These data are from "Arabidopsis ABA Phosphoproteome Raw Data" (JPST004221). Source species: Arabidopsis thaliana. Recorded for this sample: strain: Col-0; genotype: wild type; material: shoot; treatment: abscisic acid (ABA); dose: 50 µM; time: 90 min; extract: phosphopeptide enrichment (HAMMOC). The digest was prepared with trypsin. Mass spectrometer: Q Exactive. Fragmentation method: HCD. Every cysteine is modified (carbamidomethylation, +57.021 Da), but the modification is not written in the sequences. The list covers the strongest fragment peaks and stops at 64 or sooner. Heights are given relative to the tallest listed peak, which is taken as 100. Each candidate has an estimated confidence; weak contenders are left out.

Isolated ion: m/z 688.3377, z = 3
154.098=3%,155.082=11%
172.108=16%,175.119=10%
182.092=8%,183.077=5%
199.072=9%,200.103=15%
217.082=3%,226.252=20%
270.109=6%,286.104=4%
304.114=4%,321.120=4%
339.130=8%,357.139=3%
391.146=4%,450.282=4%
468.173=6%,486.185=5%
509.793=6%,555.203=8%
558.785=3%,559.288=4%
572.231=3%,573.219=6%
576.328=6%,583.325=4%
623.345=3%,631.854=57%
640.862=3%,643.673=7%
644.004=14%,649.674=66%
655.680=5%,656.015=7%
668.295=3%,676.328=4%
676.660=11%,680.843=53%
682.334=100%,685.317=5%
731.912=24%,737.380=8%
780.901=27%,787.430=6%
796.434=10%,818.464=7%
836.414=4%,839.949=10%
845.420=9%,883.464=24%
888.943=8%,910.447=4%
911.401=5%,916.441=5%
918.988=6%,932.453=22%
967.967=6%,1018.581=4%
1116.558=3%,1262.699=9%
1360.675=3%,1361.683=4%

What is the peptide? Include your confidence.
1. QASSESLPFSLNKGS[+79.9663]FKR - almost certain

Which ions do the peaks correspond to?
mz,ion
175.119,y1
450.282,y3
916.441,y7
1116.558,y9
558.785,y9^2
1360.675,y11
680.843,y11^2
737.380,y12^2
780.901,y13^2
845.420,y14^2
888.943,y15^2
932.453,y16^2
967.967,y17^2
200.103,b2
576.328,y5-H3PO4
818.464,y7-H3PO4
1018.581,y9-H3PO4
509.793,y9-H3PO4^2
583.325,y10-H3PO4^2
1262.699,y11-H3PO4
631.854,y11-H3PO4^2
731.912,y13-H3PO4^2
796.434,y14-H3PO4^2
836.414,y14-H2O^2
839.949,y15-H3PO4^2
883.464,y16-H3PO4^2
918.988,y17-H3PO4^2
182.092,b2-H2O
183.077,b2-NH3
270.109,b3-NH3
357.139,b4-NH3
486.185,b5-NH3
572.231,b6-H2O
573.219,b6-NH3
685.317,b7-H2O
172.108,a2
655.680,precursor-H3PO4^3
682.334,precursor-H2O^3
199.072,internal-SE-H2O
217.082,internal-SE
286.104,internal-SSE-H2O
304.114,internal-SSE
391.146,internal-SSES
559.288,internal-PFSLN
656.015,precursor-H3PO4^3+i
1361.683,y11+i